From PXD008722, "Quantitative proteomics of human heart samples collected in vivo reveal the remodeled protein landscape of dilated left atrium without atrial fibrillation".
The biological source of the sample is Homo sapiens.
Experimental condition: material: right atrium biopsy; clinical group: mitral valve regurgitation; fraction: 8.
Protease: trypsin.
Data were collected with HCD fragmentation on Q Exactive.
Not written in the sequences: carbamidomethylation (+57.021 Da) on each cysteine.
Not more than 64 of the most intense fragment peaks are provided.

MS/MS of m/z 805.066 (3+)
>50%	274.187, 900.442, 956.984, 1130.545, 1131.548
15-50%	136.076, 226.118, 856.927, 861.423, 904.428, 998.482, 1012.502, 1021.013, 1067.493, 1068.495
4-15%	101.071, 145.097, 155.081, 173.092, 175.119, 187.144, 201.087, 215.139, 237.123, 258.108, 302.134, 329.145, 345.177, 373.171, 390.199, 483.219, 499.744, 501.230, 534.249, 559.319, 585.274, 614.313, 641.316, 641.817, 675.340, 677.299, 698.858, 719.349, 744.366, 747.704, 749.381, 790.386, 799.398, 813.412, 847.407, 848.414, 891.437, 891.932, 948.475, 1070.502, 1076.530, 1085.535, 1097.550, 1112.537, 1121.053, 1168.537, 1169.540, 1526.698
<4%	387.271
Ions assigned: 101.071 is Q immonium; 145.097 is a2+; 155.081 is b2-H2O+; 173.092 is b2+; 175.119 is y1+; 201.087 is internal AE; 226.118 is b3-H2O+; 258.108 is internal EQ; 274.187 is y2+; 302.134 is internal TAE; 329.145 is internal AEQ; 345.177 is a4+; 373.171 is b4+; 483.219 is b5-H2O+; 499.744 is y8++; 501.230 is b5+; 614.313 is b6+; 677.299 is y5+; 698.858 is y12++; 747.704 is y20+++; 749.381 is y13++; 790.386 is y6+; 799.398 is precursor-NH3+++; 813.412 is y14++; 848.414 is y15-NH3++; 856.927 is y15++; 861.423 is y7+; 891.437 is y16-H2O++; 891.932 is y16-NH3++; 900.442 is y16++; 948.475 is y17-NH3++; 956.984 is y17++; 998.482 is y8+; 1012.502 is y18-NH3++; 1021.013 is y18++; 1070.502 is b20++; 1076.530 is y19-H2O++; 1085.535 is y19++; 1097.550 is y9+; 1112.537 is y20-NH3++; 1121.053 is y20++
Leading candidate: ATAEQISSQTGNKVHAIQCDVR [99%]
Modified residues: only the fixed ones
Molecular formula: C98H165N33O36S
Calculated monoisotopic mass: 2412.1816 Da
Intensity explained: 63%
Bonds covered: 16 of 21
Protein's organism: Homo sapiens